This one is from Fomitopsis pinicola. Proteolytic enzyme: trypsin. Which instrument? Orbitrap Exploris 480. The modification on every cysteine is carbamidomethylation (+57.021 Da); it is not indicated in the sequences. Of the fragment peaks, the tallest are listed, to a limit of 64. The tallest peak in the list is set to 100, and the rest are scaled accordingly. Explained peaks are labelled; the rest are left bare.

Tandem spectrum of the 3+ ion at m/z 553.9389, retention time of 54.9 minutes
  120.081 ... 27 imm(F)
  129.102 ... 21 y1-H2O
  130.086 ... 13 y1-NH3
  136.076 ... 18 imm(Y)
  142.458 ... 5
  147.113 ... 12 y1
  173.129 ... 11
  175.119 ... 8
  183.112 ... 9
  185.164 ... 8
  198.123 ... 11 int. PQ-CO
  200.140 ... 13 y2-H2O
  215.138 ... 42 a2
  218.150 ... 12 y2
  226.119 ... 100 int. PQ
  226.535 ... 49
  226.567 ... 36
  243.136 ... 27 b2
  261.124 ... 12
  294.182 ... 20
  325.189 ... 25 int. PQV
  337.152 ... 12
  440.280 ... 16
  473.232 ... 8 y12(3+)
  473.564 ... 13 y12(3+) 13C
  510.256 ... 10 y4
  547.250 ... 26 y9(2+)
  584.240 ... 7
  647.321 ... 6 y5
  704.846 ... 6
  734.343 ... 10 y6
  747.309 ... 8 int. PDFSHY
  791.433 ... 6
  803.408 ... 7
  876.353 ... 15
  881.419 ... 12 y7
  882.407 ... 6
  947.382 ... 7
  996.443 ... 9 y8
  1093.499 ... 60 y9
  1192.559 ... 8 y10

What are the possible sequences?
IEPQVPDFSHYEAK
Posterior probability: 0.99